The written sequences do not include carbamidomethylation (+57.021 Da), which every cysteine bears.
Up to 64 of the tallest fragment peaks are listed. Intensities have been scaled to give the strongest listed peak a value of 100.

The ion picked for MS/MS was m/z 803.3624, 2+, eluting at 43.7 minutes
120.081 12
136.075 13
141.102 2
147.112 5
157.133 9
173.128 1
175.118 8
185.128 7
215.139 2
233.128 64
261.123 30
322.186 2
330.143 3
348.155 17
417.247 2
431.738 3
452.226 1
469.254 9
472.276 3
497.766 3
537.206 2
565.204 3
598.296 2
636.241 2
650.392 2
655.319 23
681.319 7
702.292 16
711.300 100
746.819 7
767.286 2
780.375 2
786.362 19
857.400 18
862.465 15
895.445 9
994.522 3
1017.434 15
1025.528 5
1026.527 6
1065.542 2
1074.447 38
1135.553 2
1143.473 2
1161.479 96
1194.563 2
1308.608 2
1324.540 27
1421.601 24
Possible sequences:
- LAPYSGCAMGEFFR, probability 99%
Modified residues: only the fixed ones
Elemental formula: C72H104N18O20S2
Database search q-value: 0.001
From protein: ATP synthase subunit alpha (NEZAVI_LOCUS3566, A0A9P0H3J9)
Taxon: Nezara viridula
Precursor neutral mass: 1604.710 Da
Termini: one end was not made by the enzyme
Residues whose order the peaks leave open: none
Assigned peaks:
- y12^2+, 711.30
- y10, 1161.48
- int PY-CO, 233.13
- y9, 1074.45
- int PY, 261.12
- y11, 1324.54
- y12, 1421.60
- y5, 655.32
- y6, 786.36
- y7, 857.40
- int PYS, 348.16
- y12-H2O^2+, 702.29
- y8, 1017.43
- immonium Y, 136.08
- immonium F, 120.08
- y3, 469.25
- a2, 157.13
- y1, 175.12
- y13^2+, 746.82
- b2, 185.13
- int PYS-H2O, 330.14
- int PYSGC, 565.20
- y4, 598.30
- y10-H2O, 1143.47
- y2, 322.19
- int PYSGCA, 636.24
- y3-NH3, 452.23

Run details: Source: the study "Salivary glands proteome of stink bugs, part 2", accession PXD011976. The sample under study is from Nezara viridula. Recorded for this sample: material: salivary glands; sex and stage: mature female; extract: soluble protein extract, trypsin digest. Proteins were digested with trypsin. Analysis was carried out on Q Exactive Plus.